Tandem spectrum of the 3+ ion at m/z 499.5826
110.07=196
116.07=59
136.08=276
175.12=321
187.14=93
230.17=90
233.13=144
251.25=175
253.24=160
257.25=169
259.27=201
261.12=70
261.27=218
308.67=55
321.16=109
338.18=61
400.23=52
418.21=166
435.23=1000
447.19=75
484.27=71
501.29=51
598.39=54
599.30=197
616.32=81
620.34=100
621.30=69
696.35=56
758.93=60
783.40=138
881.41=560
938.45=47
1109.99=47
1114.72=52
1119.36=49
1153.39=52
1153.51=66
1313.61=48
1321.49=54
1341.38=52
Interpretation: (+229.16)-RDDPYADPYR
Probability correct: 0.99
Elemental formula: C63[13C]4H98N17[15N]O21
Precursor mass error: +0.1 ppm
Bonds covered: 6 of 9
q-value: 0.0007
Source protein: RRM domain-containing protein (MGAL_10B020971, A0A8B6BZT7)
Position in protein: 296-305
Organism: Mytilus galloprovincialis
Order taken from the database: R1-D2, P4-Y5, A6-D7
Peak assignments:
- 175.12: y1
- 338.18: y2
- 435.23: y3
- 621.30: y5
- 881.41: y7
- 501.29: b2
- 616.32: b3
- 308.67: b3^2
- 321.16: y2-17
- 418.21: y3-17
- 484.27: b2-17
- 599.30: b3-17
- 696.35: b4-17
- 233.13: int(PY-28)
- 261.12: int(PY)
- 447.19: int(DPYA)
- 136.08: imm(Y)
- 230.17: cleaved tag

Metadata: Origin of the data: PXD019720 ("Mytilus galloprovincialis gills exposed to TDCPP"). The material is from Mytilus galloprovincialis. Sample conditions: run type: fraction series; material: gills; mixed conditions: control, solvent control (acetone) and TDCPP 10 µg/L at 7 and 28 days; extract: high pH reversed-phase peptide fraction; fraction: fraction 1. Proteins were digested with trypsin. Spectra from LTQ Orbitrap Elite.